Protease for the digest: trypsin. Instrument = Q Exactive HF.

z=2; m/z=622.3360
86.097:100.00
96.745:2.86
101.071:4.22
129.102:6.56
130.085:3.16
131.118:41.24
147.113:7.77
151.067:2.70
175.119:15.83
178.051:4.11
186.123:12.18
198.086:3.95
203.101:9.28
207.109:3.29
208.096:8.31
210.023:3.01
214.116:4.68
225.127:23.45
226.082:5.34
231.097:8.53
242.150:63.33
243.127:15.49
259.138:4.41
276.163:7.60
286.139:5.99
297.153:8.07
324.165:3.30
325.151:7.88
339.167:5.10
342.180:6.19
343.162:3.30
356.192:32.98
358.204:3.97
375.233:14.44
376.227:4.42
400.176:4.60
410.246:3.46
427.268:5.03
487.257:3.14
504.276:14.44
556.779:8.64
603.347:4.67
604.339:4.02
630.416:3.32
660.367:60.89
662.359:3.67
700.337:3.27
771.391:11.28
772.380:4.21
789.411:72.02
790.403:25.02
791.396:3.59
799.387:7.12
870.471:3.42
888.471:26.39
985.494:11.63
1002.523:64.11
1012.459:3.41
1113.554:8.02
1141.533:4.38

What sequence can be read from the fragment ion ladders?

Precursor m/z = 622.3360, charge = 2+, neutral mass = 1242.657 Da.

We read the y series from the C-terminus, starting from water plus a proton (19.018):
y1 175.119: +156.101 = R
y2 276.163: +101.044 = T
y3 375.233: +99.070 = V
y4 504.276: +129.043 = E
y5 603.347: +99.071 = V
y6 660.367: +57.020 = G
y7 789.411: +129.044 = E
y8 888.471: +99.060 = V
y9 1002.523: +114.052 = N
From the last y ion up to MH+: 241.14 = tentatively L/I + Q, order unknown

Stepping through the b ions from the N-terminus, beginning from a proton (1.007):
b2 242.150: +241.143 = tentatively L/I + Q, order unknown
b3 356.192: +114.042 = N

Sequence with mass gaps: <241.143>NVEGVEVTR.

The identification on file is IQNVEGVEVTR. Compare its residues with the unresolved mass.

IQ weighs 241.143, for the gap of 241.143.
Its calculated mass is 1242.657 Da, and the precursor gives 1242.657.

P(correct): 0.99
Fragment ions: Imm-L/I 86.097, Imm-Q 101.071, y1 175.119, b2-NH3 225.127, b2 242.150, y2-NH3 259.138, y2 276.163, internal VEG 286.139, internal NVE-H2O 325.151, b3-NH3 339.167, internal QNV 342.180, internal NVE 343.162, b3 356.192, y3-NH3 358.204, y3 375.233, y4-NH3 487.257, y4 504.276, y10-H2O 2+ 556.779, y5 603.347, y6 660.367, y7-H2O 771.391, y7-NH3 772.380, y7 789.411, y8-H2O 870.471, y8 888.471, y9-NH3 985.494, y9 1002.523, y10-NH3 1113.554